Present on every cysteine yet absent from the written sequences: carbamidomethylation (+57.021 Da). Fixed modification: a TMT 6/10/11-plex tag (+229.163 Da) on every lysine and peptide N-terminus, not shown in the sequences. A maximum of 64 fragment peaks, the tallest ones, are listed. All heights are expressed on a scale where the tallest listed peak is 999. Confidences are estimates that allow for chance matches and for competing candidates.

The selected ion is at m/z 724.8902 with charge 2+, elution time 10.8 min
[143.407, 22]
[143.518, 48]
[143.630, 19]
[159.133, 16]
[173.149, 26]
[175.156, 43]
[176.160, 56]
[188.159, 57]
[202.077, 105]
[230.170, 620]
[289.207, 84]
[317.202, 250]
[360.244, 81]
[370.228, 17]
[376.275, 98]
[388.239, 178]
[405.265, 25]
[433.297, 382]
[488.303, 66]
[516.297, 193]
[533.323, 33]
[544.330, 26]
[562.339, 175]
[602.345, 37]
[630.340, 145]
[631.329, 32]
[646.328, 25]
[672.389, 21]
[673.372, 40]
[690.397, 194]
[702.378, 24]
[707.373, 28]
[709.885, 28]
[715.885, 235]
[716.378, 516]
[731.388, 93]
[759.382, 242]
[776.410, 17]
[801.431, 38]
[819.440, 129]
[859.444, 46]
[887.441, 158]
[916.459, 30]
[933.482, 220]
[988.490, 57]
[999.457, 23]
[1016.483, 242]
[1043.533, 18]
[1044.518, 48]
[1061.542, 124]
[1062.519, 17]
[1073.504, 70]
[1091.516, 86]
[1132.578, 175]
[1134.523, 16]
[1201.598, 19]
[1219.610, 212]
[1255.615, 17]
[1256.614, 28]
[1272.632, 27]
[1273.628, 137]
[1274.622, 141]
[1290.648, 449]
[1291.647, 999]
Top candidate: SAQNEQEGK [99%]
Formula: C54[13C]8H103N15[15N]2O22
Error: -1.0 ppm
Share of listed intensity explained: 65%
Bonds covered: 8 of 8
Protein: Tetratricopeptide repeat protein (EU348_18265, A0A411DRL9)
Stretches of unproven order: none
Peak assignments:
m/z 230.170: cleaved tag
m/z 716.378: precursor-NH3 2+
m/z 433.297: y2
m/z 317.202: b1
m/z 759.382: b5
m/z 1016.483: b7
m/z 715.885: precursor-H2O 2+
m/z 933.482: y6
m/z 690.397: y4
m/z 516.297: b3
m/z 388.239: b2
m/z 1132.578: y8
m/z 562.339: y3
m/z 887.441: b6
m/z 630.340: b4
m/z 819.440: y5
m/z 1061.542: y7
m/z 376.275: y1
m/z 731.388: a5
m/z 289.207: a1
m/z 360.244: a2
m/z 1073.504: b8
m/z 488.303: a3
m/z 988.490: a7
m/z 1044.518: y7-NH3
m/z 859.444: a6
m/z 673.372: y4-NH3
m/z 801.431: y5-H2O
m/z 602.345: a4
m/z 916.459: y6-NH3
m/z 544.330: y3-H2O
m/z 999.457: b7-NH3
m/z 672.389: y4-H2O
m/z 1043.533: y7-H2O
m/z 370.228: b2-H2O

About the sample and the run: The sample was sourced from Chryseobacterium sp. P567. The proteins underwent trypsin digestion. Instrument = Orbitrap Exploris 480; fragmentation = HCD.